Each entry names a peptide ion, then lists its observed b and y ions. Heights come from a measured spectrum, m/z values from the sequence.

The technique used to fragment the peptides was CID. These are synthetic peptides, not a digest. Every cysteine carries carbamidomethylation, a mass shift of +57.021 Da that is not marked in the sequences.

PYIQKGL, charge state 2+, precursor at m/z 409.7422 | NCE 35
m/z = 132.102, ab = 3, assignment = y1+
m/z = 189.123, ab = 8, assignment = y2+
m/z = 261.123, ab = 47, assignment = b2+
m/z = 315.684, ab = 2, assignment = b5++
m/z = 317.218, ab = 18, assignment = y3+
m/z = 344.195, ab = 5, assignment = b6++
m/z = 361.216, ab = 2, assignment = y6++
m/z = 374.207, ab = 11, assignment = b3+
m/z = 445.277, ab = 18, assignment = y4+
m/z = 502.266, ab = 8, assignment = b4+
m/z = 558.361, ab = 100, assignment = y5+
m/z = 630.361, ab = 11, assignment = b5+
m/z = 687.382, ab = 3, assignment = b6+
m/z = 721.424, ab = 30, assignment = y6+

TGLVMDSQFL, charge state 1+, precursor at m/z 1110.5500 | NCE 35
m/z = 371.229, ab = 2, assignment = b4+
m/z = 502.269, ab = 2, assignment = b5+
m/z = 609.288, ab = 9, assignment = y5+
m/z = 617.296, ab = 17, assignment = b6+
m/z = 704.328, ab = 7, assignment = b7+
m/z = 740.328, ab = 15, assignment = y6+
m/z = 832.387, ab = 32, assignment = b8+
m/z = 839.397, ab = 8, assignment = y7+
m/z = 952.481, ab = 4, assignment = y8+
m/z = 979.455, ab = 100, assignment = b9+
m/z = 1009.502, ab = 5, assignment = y9+

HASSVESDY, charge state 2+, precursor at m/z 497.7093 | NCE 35
m/z = 182.081, ab = 34, assignment = y1+
m/z = 296.135, ab = 1, assignment = b3+
m/z = 297.108, ab = 17, assignment = y2+
m/z = 306.143, ab = 9, assignment = b6++
m/z = 383.167, ab = 2, assignment = b4+
m/z = 384.140, ab = 21, assignment = y3+
m/z = 407.172, ab = 11, assignment = b8++
m/z = 482.236, ab = 22, assignment = b5+
m/z = 513.183, ab = 11, assignment = y4+
m/z = 611.278, ab = 43, assignment = b6+
m/z = 612.251, ab = 14, assignment = y5+
m/z = 698.310, ab = 23, assignment = b7+
m/z = 699.283, ab = 7, assignment = y6+
m/z = 813.337, ab = 100, assignment = b8+

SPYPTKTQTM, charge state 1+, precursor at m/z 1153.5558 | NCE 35
m/z = 348.155, ab = 1, assignment = b3+
m/z = 445.208, ab = 1, assignment = b4+
m/z = 546.256, ab = 2, assignment = b5+
m/z = 608.307, ab = 11, assignment = y5+
m/z = 674.351, ab = 21, assignment = b6+
m/z = 709.355, ab = 2, assignment = y6+
m/z = 775.398, ab = 8, assignment = b7+
m/z = 806.408, ab = 100, assignment = y7+
m/z = 903.457, ab = 29, assignment = b8+
m/z = 969.471, ab = 53, assignment = y8+
m/z = 1004.505, ab = 34, assignment = b9+
m/z = 1066.524, ab = 4, assignment = y9+

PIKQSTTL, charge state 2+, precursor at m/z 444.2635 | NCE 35
m/z = 132.102, ab = 4, assignment = y1+
m/z = 211.144, ab = 20, assignment = b2+
m/z = 233.150, ab = 18, assignment = y2+
m/z = 234.152, ab = 2, assignment = b4++
m/z = 328.192, ab = 1, assignment = b6++
m/z = 334.197, ab = 3, assignment = y3+
m/z = 339.239, ab = 7, assignment = b3+
m/z = 378.716, ab = 17, assignment = b7++
m/z = 395.737, ab = 2, assignment = y7++
m/z = 421.229, ab = 16, assignment = y4+
m/z = 467.298, ab = 7, assignment = b4+
m/z = 549.288, ab = 5, assignment = y5+
m/z = 554.330, ab = 5, assignment = b5+
m/z = 655.377, ab = 16, assignment = b6+
m/z = 677.383, ab = 100, assignment = y6+
m/z = 756.425, ab = 9, assignment = b7+
m/z = 790.467, ab = 16, assignment = y7+

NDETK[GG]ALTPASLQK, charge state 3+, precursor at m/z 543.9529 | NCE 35
m/z = 230.077, ab = 8, assignment = b2+
m/z = 322.192, ab = 43, assignment = y6++
m/z = 359.120, ab = 6, assignment = b3+
m/z = 372.716, ab = 11, assignment = y7++
m/z = 388.255, ab = 2, assignment = y3+
m/z = 429.258, ab = 15, assignment = y8++
m/z = 443.717, ab = 13, assignment = b7++
m/z = 460.167, ab = 100, assignment = b4+
m/z = 464.777, ab = 4, assignment = y9++
m/z = 475.287, ab = 6, assignment = y4+
m/z = 494.241, ab = 45, assignment = b8++
m/z = 578.286, ab = 4, assignment = b10++
m/z = 585.846, ab = 4, assignment = y10++
m/z = 621.802, ab = 2, assignment = b11++
m/z = 636.370, ab = 9, assignment = y11++
m/z = 643.377, ab = 79, assignment = y6+
m/z = 678.344, ab = 8, assignment = b12++
m/z = 700.891, ab = 15, assignment = y12++
m/z = 702.305, ab = 11, assignment = b5+
m/z = 742.373, ab = 8, assignment = b13++
m/z = 744.425, ab = 21, assignment = y7+
m/z = 758.404, ab = 40, assignment = y13++
m/z = 773.342, ab = 6, assignment = b6+
m/z = 886.427, ab = 8, assignment = b7+
m/z = 987.474, ab = 11, assignment = b8+

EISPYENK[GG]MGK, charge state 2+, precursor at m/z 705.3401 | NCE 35
m/z = 243.134, ab = 2, assignment = b2+
m/z = 330.166, ab = 3, assignment = b3+
m/z = 335.175, ab = 4, assignment = y3+
m/z = 492.234, ab = 4, assignment = y7++
m/z = 540.761, ab = 84, assignment = y8++
m/z = 577.313, ab = 5, assignment = y4+
m/z = 584.277, ab = 100, assignment = y9++
m/z = 590.282, ab = 2, assignment = b5+
m/z = 632.287, ab = 2, assignment = b10++
m/z = 640.819, ab = 5, assignment = y10++
m/z = 691.356, ab = 12, assignment = y5+
m/z = 719.325, ab = 1, assignment = b6+
m/z = 820.398, ab = 9, assignment = y6+
m/z = 833.368, ab = 2, assignment = b7+
m/z = 983.461, ab = 4, assignment = y7+
m/z = 1075.505, ab = 2, assignment = b8+
m/z = 1080.514, ab = 22, assignment = y8+
m/z = 1167.546, ab = 11, assignment = y9+
m/z = 1206.546, ab = 2, assignment = b9+
m/z = 1263.567, ab = 1, assignment = b10+

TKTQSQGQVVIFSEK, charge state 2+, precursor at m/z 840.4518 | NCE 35
m/z = 276.155, ab = 4, assignment = y2+
m/z = 331.198, ab = 7, assignment = b3+
m/z = 363.187, ab = 33, assignment = y3+
m/z = 411.242, ab = 4, assignment = y7++
m/z = 430.217, ab = 2, assignment = b8++
m/z = 459.256, ab = 13, assignment = b4+
m/z = 475.271, ab = 4, assignment = y8++
m/z = 503.782, ab = 4, assignment = y9++
m/z = 510.256, ab = 89, assignment = y4+
m/z = 529.285, ab = 7, assignment = b10++
m/z = 546.288, ab = 9, assignment = b5+
m/z = 567.811, ab = 4, assignment = y10++
m/z = 585.828, ab = 7, assignment = b11++
m/z = 611.327, ab = 7, assignment = y11++
m/z = 623.340, ab = 91, assignment = y5+
m/z = 659.362, ab = 9, assignment = b12++
m/z = 674.347, ab = 20, assignment = b6+
m/z = 675.357, ab = 11, assignment = y12++
m/z = 702.878, ab = 7, assignment = b13++
m/z = 722.408, ab = 59, assignment = y6+
m/z = 725.880, ab = 24, assignment = y13++
m/z = 731.368, ab = 13, assignment = b7+
m/z = 767.399, ab = 15, assignment = b14++
m/z = 789.928, ab = 22, assignment = y14++
m/z = 821.477, ab = 52, assignment = y7+
m/z = 859.427, ab = 17, assignment = b8+
m/z = 949.535, ab = 20, assignment = y8+
m/z = 958.495, ab = 37, assignment = b9+
m/z = 1006.557, ab = 98, assignment = y9+
m/z = 1057.564, ab = 63, assignment = b10+
m/z = 1134.615, ab = 43, assignment = y10+
m/z = 1170.648, ab = 87, assignment = b11+
m/z = 1221.647, ab = 100, assignment = y11+
m/z = 1317.716, ab = 41, assignment = b12+
m/z = 1349.706, ab = 41, assignment = y12+
m/z = 1404.748, ab = 11, assignment = b13+
m/z = 1450.754, ab = 100, assignment = y13+
m/z = 1533.791, ab = 15, assignment = b14+

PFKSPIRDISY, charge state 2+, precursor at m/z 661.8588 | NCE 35
m/z = 245.128, ab = 10, assignment = b2+
m/z = 269.113, ab = 6, assignment = y2+
m/z = 279.158, ab = 1, assignment = b5++
m/z = 373.223, ab = 15, assignment = b3+
m/z = 382.197, ab = 4, assignment = y3+
m/z = 413.750, ab = 1, assignment = b7++
m/z = 432.235, ab = 3, assignment = y7++
m/z = 460.255, ab = 21, assignment = b4+
m/z = 471.264, ab = 11, assignment = b8++
m/z = 497.224, ab = 2, assignment = y4+
m/z = 527.806, ab = 38, assignment = b9++
m/z = 539.798, ab = 31, assignment = y9++
m/z = 557.308, ab = 26, assignment = b5+
m/z = 571.322, ab = 100, assignment = b10++
m/z = 613.332, ab = 11, assignment = y10++
m/z = 653.325, ab = 21, assignment = y5+
m/z = 670.392, ab = 2, assignment = b6+
m/z = 766.409, ab = 4, assignment = y6+
m/z = 826.493, ab = 4, assignment = b7+
m/z = 863.462, ab = 61, assignment = y7+
m/z = 941.520, ab = 7, assignment = b8+
m/z = 950.494, ab = 62, assignment = y8+
m/z = 1054.604, ab = 11, assignment = b9+
m/z = 1078.589, ab = 18, assignment = y9+
m/z = 1141.636, ab = 15, assignment = b10+
m/z = 1225.658, ab = 2, assignment = y10+

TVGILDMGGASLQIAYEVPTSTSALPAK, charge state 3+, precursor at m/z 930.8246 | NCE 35
m/z = 293.682, ab = 5, assignment = y6++
m/z = 315.203, ab = 12, assignment = y3+
m/z = 344.205, ab = 5, assignment = y7++
m/z = 371.229, ab = 3, assignment = b4+
m/z = 428.287, ab = 6, assignment = y4+
m/z = 438.245, ab = 2, assignment = y9++
m/z = 484.313, ab = 19, assignment = b5+
m/z = 486.772, ab = 10, assignment = y10++
m/z = 499.324, ab = 3, assignment = y5+
m/z = 536.306, ab = 7, assignment = y11++
m/z = 586.356, ab = 6, assignment = y6+
m/z = 599.340, ab = 12, assignment = b6+
m/z = 600.827, ab = 5, assignment = y12++
m/z = 682.359, ab = 7, assignment = y13++
m/z = 687.404, ab = 10, assignment = y7+
m/z = 717.877, ab = 5, assignment = y14++
m/z = 730.380, ab = 12, assignment = b7+
m/z = 774.436, ab = 10, assignment = y8+
m/z = 787.402, ab = 18, assignment = b8+
m/z = 838.449, ab = 7, assignment = y16++
m/z = 844.423, ab = 14, assignment = b9+
m/z = 875.483, ab = 17, assignment = y9+
m/z = 915.460, ab = 39, assignment = b10+
m/z = 938.507, ab = 3, assignment = y18++
m/z = 972.536, ab = 100, assignment = y10+
m/z = 974.025, ab = 51, assignment = y19++
m/z = 1002.492, ab = 14, assignment = b11+
m/z = 1031.047, ab = 17, assignment = y21++
m/z = 1071.604, ab = 26, assignment = y11+
m/z = 1096.567, ab = 15, assignment = y22++
m/z = 1115.577, ab = 17, assignment = b12+
m/z = 1154.080, ab = 14, assignment = y23++
m/z = 1200.647, ab = 18, assignment = y12+
m/z = 1243.635, ab = 7, assignment = b13+
m/z = 1267.165, ab = 5, assignment = y25++
m/z = 1295.675, ab = 12, assignment = y26++
m/z = 1356.719, ab = 12, assignment = b14+
m/z = 1363.710, ab = 7, assignment = y13+
m/z = 1427.756, ab = 16, assignment = b15+
m/z = 1434.747, ab = 3, assignment = y14+
m/z = 1719.862, ab = 3, assignment = b17+
m/z = 1818.931, ab = 6, assignment = b18+

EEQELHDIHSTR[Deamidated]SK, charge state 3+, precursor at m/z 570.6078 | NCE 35
m/z = 234.145, ab = 33, assignment = y2+
m/z = 259.092, ab = 4, assignment = b2+
m/z = 358.688, ab = 17, assignment = y6++
m/z = 387.151, ab = 1, assignment = b3+
m/z = 415.230, ab = 100, assignment = y7++
m/z = 472.743, ab = 19, assignment = y8++
m/z = 492.278, ab = 5, assignment = y4+
m/z = 497.727, ab = 14, assignment = b8++
m/z = 516.194, ab = 3, assignment = b4+
m/z = 541.273, ab = 43, assignment = y9++
m/z = 579.310, ab = 24, assignment = y5+
m/z = 597.815, ab = 31, assignment = y10++
m/z = 609.773, ab = 2, assignment = b10++
m/z = 629.278, ab = 2, assignment = b5+
m/z = 660.297, ab = 2, assignment = b11++
m/z = 662.336, ab = 13, assignment = y11++
m/z = 716.369, ab = 5, assignment = y6+
m/z = 726.365, ab = 30, assignment = y12++
m/z = 738.839, ab = 1, assignment = b12++
m/z = 766.337, ab = 3, assignment = b6+
m/z = 782.355, ab = 5, assignment = b13++
m/z = 790.887, ab = 4, assignment = y13++
m/z = 829.453, ab = 1, assignment = y7+
m/z = 881.364, ab = 26, assignment = b7+
m/z = 944.480, ab = 1, assignment = y8+
m/z = 994.448, ab = 4, assignment = b8+

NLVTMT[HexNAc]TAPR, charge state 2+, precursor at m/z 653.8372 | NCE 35
m/z = 228.134, ab = 22, assignment = b2+
m/z = 272.172, ab = 24, assignment = y2+
m/z = 327.203, ab = 61, assignment = b3+
m/z = 343.209, ab = 16, assignment = y3+
m/z = 374.695, ab = 1, assignment = y5++
m/z = 428.250, ab = 12, assignment = b4+
m/z = 444.257, ab = 19, assignment = y4+
m/z = 490.740, ab = 2, assignment = y7++
m/z = 540.274, ab = 7, assignment = y8++
m/z = 559.291, ab = 8, assignment = b5+
m/z = 596.816, ab = 6, assignment = y9++
m/z = 748.384, ab = 16, assignment = y5+
m/z = 863.418, ab = 4, assignment = b6+
m/z = 879.424, ab = 16, assignment = y6+
m/z = 980.472, ab = 100, assignment = y7+
m/z = 1035.503, ab = 3, assignment = b8+
m/z = 1079.540, ab = 42, assignment = y8+

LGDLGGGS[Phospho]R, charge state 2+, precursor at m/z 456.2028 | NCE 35
m/z = 171.113, ab = 12, assignment = b2+
m/z = 175.119, ab = 7, assignment = y1+
m/z = 228.584, ab = 1, assignment = y4++
m/z = 286.140, ab = 57, assignment = b3+
m/z = 313.637, ab = 2, assignment = y6++
m/z = 342.117, ab = 3, assignment = y2+
m/z = 371.150, ab = 66, assignment = y7++
m/z = 399.139, ab = 67, assignment = y3+
m/z = 513.182, ab = 100, assignment = y5+
m/z = 570.288, ab = 2, assignment = b7+
m/z = 626.266, ab = 19, assignment = y6+
m/z = 737.287, ab = 2, assignment = b8+
m/z = 741.293, ab = 14, assignment = y7+
m/z = 798.314, ab = 10, assignment = y8+